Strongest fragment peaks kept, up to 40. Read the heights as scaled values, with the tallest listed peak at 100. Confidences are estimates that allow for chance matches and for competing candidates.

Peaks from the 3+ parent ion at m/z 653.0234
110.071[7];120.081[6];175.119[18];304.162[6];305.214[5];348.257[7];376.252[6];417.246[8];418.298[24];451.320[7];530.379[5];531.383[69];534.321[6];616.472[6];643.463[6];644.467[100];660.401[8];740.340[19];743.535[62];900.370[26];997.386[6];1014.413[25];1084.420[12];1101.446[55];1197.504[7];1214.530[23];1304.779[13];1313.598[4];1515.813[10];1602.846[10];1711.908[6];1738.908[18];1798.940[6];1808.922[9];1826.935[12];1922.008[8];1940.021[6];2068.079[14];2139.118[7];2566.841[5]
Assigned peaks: {"175.119": "y1", "304.162": "y2", "417.246": "y3", "740.340": "y5", "900.370": "y6", "1014.413": "y7", "1101.446": "y8", "1214.530": "y9", "1313.598": "y10", "418.298": "b1", "531.383": "b2", "644.467": "b3", "743.535": "b4", "997.386": "y7-NH3", "1084.420": "y8-NH3", "1197.504": "y9-NH3", "616.472": "a3", "305.214": "whole tag"}
Suggested sequence: (tmtpro)-LLIVLSNC(cam)C(cam)YLER
Match confidence: 0.99
Modifications: a TMTpro tag on the N-terminus, carbamidomethylation on C8 and carbamidomethylation on C9
Elemental formula: C80[13C]7H146N20[15N]2O24S2
Calculated monoisotopic mass: 1956.0497 Da
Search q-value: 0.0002
Protein's organism: Rattus norvegicus
Measured neutral mass: 1956.048 Da
Order taken from the database: C9-Y10

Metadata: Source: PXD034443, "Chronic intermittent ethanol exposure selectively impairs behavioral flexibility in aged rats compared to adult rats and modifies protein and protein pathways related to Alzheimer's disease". Sample species: Rattus norvegicus. Experimental condition: material: hippocampus; time: aged (70 weeks old at start); tmt mix: ethanol gavage and water gavage rats; fraction: 1. Enzyme used for proteolysis: trypsin. Instrument used: Q Exactive HF.